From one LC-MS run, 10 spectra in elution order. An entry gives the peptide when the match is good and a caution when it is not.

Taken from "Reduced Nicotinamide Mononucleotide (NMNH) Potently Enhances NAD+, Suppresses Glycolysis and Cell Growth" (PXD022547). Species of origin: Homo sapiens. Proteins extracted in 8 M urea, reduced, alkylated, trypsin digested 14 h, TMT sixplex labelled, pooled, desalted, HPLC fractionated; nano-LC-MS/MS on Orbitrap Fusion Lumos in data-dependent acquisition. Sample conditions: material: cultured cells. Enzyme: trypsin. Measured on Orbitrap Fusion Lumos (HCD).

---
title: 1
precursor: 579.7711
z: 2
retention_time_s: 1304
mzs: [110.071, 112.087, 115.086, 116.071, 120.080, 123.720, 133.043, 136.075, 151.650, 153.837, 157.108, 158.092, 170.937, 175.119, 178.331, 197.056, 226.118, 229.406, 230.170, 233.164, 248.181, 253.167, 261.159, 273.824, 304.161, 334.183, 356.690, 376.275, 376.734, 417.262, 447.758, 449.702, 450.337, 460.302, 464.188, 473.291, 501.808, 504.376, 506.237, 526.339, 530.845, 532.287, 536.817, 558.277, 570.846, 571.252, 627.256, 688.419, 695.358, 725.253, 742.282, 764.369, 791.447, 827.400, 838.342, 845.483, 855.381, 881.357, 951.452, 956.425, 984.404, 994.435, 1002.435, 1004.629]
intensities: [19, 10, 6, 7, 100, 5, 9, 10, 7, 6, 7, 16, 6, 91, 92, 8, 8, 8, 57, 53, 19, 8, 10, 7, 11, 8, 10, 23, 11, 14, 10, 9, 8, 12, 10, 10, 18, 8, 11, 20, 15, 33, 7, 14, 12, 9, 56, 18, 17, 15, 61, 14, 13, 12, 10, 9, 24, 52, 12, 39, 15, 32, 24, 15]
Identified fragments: y_1 +R 175.119; y_2 +E 304.161; y_3 +C[Carbamidomethyl] 464.188; y_4 +Y 627.256; y_5 +D 742.282; y_7^2 +LR 506.237; b_2 +FL 261.159; b_3 +R 417.262; b_4 +D 532.287; b_6 +YC[Carbamidomethyl] 855.381; y_1-H2O 157.108; y_1-NH3 158.092; y_5-NH3 725.253; y_6-NH3 881.357; y_7-NH3 994.435; a_2 233.164; prec-NH3^2 571.252; immonium R-NH3 112.087; immonium F 120.080; immonium C(cam) 133.043; immonium Y 136.075
Assignment: FLRDYC[Carbamidomethyl]ER (99%)
Mass error: -1.0 ppm
Backbone bonds with an ion: 7 of 7
Protein match: Nuclear pore complex protein Nup85 (NUP85, Q9BW27)
Location: 506-513

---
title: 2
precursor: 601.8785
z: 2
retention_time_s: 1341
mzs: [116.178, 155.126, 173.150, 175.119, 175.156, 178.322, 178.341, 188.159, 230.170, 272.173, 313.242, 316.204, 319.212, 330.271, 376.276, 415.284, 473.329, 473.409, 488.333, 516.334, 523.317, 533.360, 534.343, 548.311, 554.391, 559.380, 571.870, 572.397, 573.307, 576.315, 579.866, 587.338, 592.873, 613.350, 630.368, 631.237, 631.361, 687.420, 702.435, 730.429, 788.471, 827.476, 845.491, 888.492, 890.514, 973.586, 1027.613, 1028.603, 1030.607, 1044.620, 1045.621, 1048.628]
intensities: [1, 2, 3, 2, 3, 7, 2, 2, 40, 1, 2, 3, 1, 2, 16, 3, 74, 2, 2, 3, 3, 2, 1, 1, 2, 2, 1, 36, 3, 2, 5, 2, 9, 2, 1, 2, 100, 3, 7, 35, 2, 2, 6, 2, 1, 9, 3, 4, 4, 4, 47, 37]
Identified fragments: y_1 +K[TMT6plex] 376.276; y_2 +P 473.329; y_3 +V 572.397; y_4 +D 687.420; y_5 +T 788.471; y_6 +G 845.491; b_2 +K[TMT6plex]G 415.284; b_3 +T 516.334; b_4 +D 631.361; b_5 +V 730.429; b_6 +P 827.476; b_4-H2O 613.350; a_1 330.271; a_5 702.435; prec-H2O^2 592.873; cleaved tag 230.170
Assignment: K[TMT6plex]GTDVPK[TMT6plex] (80%); or [TMT6plex]-KGTDVPK[TMT6plex] (10%)
Same sequence; the site is what is uncertain.

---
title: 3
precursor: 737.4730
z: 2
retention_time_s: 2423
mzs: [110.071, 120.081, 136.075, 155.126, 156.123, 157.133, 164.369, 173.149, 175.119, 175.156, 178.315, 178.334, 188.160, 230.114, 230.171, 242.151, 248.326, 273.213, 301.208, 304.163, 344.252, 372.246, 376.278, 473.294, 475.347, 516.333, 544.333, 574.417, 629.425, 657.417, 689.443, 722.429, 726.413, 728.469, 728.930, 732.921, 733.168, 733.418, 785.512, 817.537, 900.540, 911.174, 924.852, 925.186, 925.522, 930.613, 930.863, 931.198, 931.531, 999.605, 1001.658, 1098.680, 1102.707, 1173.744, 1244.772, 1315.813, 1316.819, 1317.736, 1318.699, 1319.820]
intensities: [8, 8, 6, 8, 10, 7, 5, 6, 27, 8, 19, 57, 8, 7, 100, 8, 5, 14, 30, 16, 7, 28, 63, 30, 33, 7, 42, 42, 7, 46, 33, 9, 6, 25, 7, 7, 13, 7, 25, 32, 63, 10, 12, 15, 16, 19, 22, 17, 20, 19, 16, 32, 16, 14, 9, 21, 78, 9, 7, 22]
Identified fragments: y_1 +K[TMT6plex] 376.278; y_2 +V 475.347; y_3 +V 574.417; y_4 +D 689.443; b_6 785.512; b_7 +D 900.540; b_8 +V 999.605; b_9 +V 1098.680; prec-H2O^2 728.469; internal-ALK[TMT6plex]D 657.417; cleaved tag 230.171
Assignment: AATALK[TMT6plex]DVVK[TMT6plex] (55%)

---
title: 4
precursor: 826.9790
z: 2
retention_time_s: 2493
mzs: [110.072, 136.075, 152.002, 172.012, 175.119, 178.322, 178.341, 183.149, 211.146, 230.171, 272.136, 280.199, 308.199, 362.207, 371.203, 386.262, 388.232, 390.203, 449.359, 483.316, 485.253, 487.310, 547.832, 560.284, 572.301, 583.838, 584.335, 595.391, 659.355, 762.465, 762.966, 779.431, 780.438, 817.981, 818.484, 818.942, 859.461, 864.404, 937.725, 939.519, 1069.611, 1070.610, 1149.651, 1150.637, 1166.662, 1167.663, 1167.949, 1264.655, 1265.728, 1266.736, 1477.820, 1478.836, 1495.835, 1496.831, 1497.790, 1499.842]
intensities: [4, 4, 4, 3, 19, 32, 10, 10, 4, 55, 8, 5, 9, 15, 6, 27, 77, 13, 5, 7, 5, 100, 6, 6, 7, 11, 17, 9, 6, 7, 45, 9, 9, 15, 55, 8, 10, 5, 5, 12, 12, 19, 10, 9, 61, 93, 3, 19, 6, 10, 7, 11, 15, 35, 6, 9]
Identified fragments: y_1 +R 175.119; y_4 +VGG 388.232; y_6 +GD 560.284; y_7 +V 659.355; y_9 +TV 859.461; y_11 +PI 1069.611; y_12 +P 1166.662; y_12^2 583.838; y_13^2 +K[TMT6plex] 762.465; b_2 +EK[TMT6plex] 487.310; b_10 1265.728; b_13 +VGG 1478.836; y_3-NH3 272.136; y_4-NH3 371.203; y_5-H2O 485.253; y_12-NH3 1149.651; prec-H2O^2 817.981; prec-NH3^2 818.484; internal-PPI 308.199; cleaved tag 230.171
Assignment: EK[TMT6plex]PPITVVGDVGGR (99%)
Mass error: -1.5 ppm
Backbone bonds with an ion: 8 of 13

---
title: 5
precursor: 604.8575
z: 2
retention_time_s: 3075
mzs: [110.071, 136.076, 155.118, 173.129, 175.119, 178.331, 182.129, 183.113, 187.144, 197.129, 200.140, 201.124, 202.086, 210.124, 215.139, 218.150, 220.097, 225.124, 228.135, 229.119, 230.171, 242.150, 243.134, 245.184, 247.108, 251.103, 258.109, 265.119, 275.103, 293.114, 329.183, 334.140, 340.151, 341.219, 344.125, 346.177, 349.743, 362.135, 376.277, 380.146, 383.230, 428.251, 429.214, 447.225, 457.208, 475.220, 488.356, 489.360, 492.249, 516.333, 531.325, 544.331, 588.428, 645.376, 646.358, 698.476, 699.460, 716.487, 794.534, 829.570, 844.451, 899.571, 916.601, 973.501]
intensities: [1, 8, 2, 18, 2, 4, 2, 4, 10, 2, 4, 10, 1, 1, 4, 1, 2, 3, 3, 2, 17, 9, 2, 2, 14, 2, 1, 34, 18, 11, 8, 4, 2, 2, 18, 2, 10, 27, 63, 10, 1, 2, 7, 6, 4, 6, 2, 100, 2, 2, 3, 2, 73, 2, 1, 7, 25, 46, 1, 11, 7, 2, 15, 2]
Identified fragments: y_1 +K[TMT6plex] 376.277; y_2 +L 489.360; y_3 +V 588.428; y_4 +Q 716.487; y_5 +L 829.570; y_6 +S 916.601; b_2 +EY 293.114; b_3 +S 380.146; y_4-H2O 698.476; y_4-NH3 699.460; y_6-NH3 899.571; b_2-H2O 275.103; b_3-H2O 362.135; b_4-H2O 475.220; a_2 265.119; internal-SL-CO 173.129; internal-SL-H2O 183.113; internal-QV-CO 200.140; internal-SL 201.124; internal-QV 228.135; internal-LQ 242.150; internal-YS 251.103; internal-SLQ 329.183; internal-LQV 341.219; internal-SLQV 428.251; internal-YSLQ 492.249; immonium Y 136.076; cleaved tag 230.171
Assignment: EYSLQVLK[TMT6plex] (99%)
Mass error: -0.9 ppm
Backbone bonds with an ion: 6 of 7
Protein match: Serine hydroxymethyltransferase, mitochondrial (SHMT2, P34897)
Location: 349-356

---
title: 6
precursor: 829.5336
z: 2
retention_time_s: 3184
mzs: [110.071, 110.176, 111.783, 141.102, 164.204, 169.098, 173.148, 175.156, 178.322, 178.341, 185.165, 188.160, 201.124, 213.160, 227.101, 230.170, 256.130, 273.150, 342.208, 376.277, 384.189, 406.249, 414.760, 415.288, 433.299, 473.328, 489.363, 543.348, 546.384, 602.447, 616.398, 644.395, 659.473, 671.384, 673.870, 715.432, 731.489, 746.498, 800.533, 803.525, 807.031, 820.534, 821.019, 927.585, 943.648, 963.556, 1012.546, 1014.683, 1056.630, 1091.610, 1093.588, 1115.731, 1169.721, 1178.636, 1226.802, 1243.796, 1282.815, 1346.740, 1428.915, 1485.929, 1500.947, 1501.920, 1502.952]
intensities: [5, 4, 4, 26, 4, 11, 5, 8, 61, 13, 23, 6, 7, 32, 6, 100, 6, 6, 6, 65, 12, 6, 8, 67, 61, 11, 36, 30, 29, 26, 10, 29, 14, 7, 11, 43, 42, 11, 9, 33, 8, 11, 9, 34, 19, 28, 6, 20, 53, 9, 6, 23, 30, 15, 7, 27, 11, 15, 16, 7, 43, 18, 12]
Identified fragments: y_1 +K[TMT6plex] 376.277; y_2 +L 489.363; y_3 +L 602.447; y_4 +E 731.489; b_6 927.585; b_7 +E 1056.630; b_8 +L 1169.721; prec-H2O^2 820.534; prec-NH3^2 821.019; cleaved tag 230.170
Assignment: QK[TMT6plex]SIQIELLK[TMT6plex] (60%); or [TMT6plex]-LERISLDILK[TMT6plex] (10%)
More than one sequence is compatible with the scan.

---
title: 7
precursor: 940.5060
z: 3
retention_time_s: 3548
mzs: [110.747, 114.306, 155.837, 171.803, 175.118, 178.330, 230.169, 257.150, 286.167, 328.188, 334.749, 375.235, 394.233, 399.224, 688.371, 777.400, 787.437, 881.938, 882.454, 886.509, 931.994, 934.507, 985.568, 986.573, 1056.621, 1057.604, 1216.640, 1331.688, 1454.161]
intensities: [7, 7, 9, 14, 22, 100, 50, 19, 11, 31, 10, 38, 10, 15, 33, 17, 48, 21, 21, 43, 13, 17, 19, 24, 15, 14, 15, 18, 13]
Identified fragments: y_1 +R 175.118; y_3 +SL 375.235; y_14^2 881.938; b_4 688.371; b_5 +V 787.437; b_6 +V 886.509; b_7 +V 985.568; b_8 +A 1056.621; prec-NH3^3 934.507; internal-EVV 328.188; cleaved tag 230.169; b_7 M+1 986.573
Assignment: [TMT6plex]-LSEEVVVAPNQESGMK[TMT6plex]TADSLR via the M+1 peak (90%)
Backbone bonds with an ion: 7 of 21
Protein match: Zinc finger CCCH domain-containing protein 14 (ZC3H14, Q6PJT7)
Location: 474-495

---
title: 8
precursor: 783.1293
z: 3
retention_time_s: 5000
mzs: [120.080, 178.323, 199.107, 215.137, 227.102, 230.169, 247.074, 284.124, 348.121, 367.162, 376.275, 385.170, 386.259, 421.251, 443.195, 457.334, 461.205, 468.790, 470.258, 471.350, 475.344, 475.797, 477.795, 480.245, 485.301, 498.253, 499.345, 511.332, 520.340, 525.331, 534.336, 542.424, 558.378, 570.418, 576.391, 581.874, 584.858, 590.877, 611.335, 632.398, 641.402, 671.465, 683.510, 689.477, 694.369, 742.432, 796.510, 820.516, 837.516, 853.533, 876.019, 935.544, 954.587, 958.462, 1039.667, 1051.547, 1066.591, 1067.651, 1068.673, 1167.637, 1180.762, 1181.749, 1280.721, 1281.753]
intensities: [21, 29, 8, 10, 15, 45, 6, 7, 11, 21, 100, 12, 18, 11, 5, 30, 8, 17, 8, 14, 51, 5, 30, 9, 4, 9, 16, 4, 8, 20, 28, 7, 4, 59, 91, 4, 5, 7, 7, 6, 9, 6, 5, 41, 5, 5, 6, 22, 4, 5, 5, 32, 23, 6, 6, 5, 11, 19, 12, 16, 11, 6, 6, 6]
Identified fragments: y_1 +K[TMT6plex] 376.275; y_2 +V 475.344; y_3 +T 576.391; y_4 +L 689.477; y_5 +M 820.516; y_6 +D 935.544; y_7 +M 1066.591; y_8 +T 1167.637; y_9 +L 1280.721; b_2 +VK[TMT6plex] 457.334; b_3 +I 570.418; b_5 +PE 796.510; b_6 +G 853.533; b_7 +T 954.587; b_7^2 477.795; b_8^2 +I 534.336; b_9^2 +L 590.877; b_10^2 +T 641.402; y_3-H2O 558.378; y_4-H2O 671.465; b_7-H2O^2 468.790; b_8-H2O^2 525.331; b_9-H2O^2 581.874; b_10-H2O^2 632.398; a_3 542.424; internal-PE-CO 199.107; internal-TI 215.137; internal-PE 227.102; internal-MD 247.074; internal-PEG 284.124; internal-TMD 348.121; internal-PEGT 385.170; internal-LTMD 461.205; internal-K[TMT6plex]I 471.350; internal-PEGTI 498.253; cleaved tag 230.169
Assignment: VK[TMT6plex]IPEGTILTMDMLTVK[TMT6plex] (99%)
Mass error: -0.5 ppm
Backbone bonds with an ion: 14 of 16
Protein match: N-acetylneuraminate-9-phosphate synthase (NANS, Q9NR45)
Location: 299-315

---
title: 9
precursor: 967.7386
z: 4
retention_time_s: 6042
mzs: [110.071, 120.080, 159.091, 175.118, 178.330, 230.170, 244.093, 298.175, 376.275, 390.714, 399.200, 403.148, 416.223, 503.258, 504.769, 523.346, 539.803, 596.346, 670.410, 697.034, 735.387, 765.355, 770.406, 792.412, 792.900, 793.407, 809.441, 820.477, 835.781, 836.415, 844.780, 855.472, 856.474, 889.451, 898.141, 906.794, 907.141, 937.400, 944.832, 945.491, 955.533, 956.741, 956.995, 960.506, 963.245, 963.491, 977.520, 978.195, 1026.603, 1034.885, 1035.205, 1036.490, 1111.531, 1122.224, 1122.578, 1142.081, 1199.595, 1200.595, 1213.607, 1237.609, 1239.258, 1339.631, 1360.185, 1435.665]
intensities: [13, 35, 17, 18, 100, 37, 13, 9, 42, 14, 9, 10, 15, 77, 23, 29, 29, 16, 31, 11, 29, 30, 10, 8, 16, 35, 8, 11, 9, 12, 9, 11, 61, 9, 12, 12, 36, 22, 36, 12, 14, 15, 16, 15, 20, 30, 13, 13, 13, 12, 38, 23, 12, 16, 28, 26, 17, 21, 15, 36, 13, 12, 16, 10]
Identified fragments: y_1 +R 175.118; y_4 +PSG 416.223; y_5 +S 503.258; y_7 +FD 765.355; y_9 +GD 937.400; y_20^2 1142.081; y_21^2 +D 1199.595; b_6^2 539.803; b_7^2 +I 596.346; b_9^2 +YD 735.387; b_10^2 +D 792.900; b_11^2 +S 836.415; b_18^3 844.780; b_19^3 +W 906.794; b_21^3 +IV 977.520; b_23^3 +GD 1034.885; b_25^3 +FD 1122.224; y_4-NH3 399.200; prec-NH3^4 963.245; internal-PVT 298.175; immonium F 120.080; immonium W 159.091; cleaved tag 230.170; b_10^2 M+1 793.407; prec-NH3^4 M+1 963.491
Assignment: [TMT6plex]-GMSSK[TMT6plex]EIYDDSFIRPVTFWIVGDFDSPSGR via the M+1 peak (35%); or [TMT6plex]-GMSSK[TMT6plex]EIYDDSFIR[Deamidated]PVTFWIVGDFDSPSGR (5%)
The 1 Da shift has two readings: isotope or deamidation.

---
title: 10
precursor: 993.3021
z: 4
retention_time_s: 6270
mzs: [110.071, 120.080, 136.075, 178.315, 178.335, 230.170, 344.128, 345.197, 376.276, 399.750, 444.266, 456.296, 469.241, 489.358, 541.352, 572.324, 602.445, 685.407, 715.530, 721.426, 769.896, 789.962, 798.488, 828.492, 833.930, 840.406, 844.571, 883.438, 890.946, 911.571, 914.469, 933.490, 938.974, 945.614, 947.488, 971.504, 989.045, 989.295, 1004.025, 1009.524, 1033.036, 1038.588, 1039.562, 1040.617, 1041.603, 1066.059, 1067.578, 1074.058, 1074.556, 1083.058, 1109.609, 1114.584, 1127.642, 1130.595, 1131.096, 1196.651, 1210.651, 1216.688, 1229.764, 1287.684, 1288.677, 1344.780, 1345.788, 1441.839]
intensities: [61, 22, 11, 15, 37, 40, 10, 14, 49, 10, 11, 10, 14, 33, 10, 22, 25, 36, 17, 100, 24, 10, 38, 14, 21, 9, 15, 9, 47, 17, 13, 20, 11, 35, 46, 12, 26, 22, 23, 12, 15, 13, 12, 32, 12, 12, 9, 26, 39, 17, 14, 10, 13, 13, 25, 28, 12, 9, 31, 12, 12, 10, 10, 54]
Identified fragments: y_1 +K[TMT6plex] 376.276; y_2 +L 489.358; y_3 +L 602.445; y_4 +L 715.530; y_5 +E 844.571; y_6 +T 945.614; y_9 +GNI 1229.764; y_10 +N[Deamidated] 1344.780; y_11 +P 1441.839; y_11^2 721.426; y_12^2 +H 789.962; b_1 +[TMT6plex]-D 345.197; b_2 +V 444.266; b_3 +Q 572.324; b_4 +I 685.407; b_5 +I 798.488; b_6 +L 911.571; b_7 +E 1040.617; b_8 +S 1127.642; b_9 +C[Carbamidomethyl] 1287.684; b_11^2 +HN 769.896; b_12^2 +Q 833.930; b_13^2 +N 890.946; b_14^2 +I 947.488; b_15^2 +L 1004.025; b_17^2 +GT 1083.058; b_14-NH3^2 938.974; b_17-H2O^2 1074.058; b_17-NH3^2 1074.556; b_18-H2O^2 1130.595; b_18-NH3^2 1131.096; immonium H 110.071; cleaved tag 230.170; b_9 M+1 1288.677; y_10 M+1 1345.788
Assignment: [TMT6plex]-DVQIILESC[Carbamidomethyl]HNQNILGTILHPN[Deamidated]GNITELLLK[TMT6plex] via the M+1 peak (90%)
Backbone bonds with an ion: 25 of 30
Protein match: Staphylococcal nuclease domain-containing protein 1 (SND1, Q7KZF4)
Location: 260-290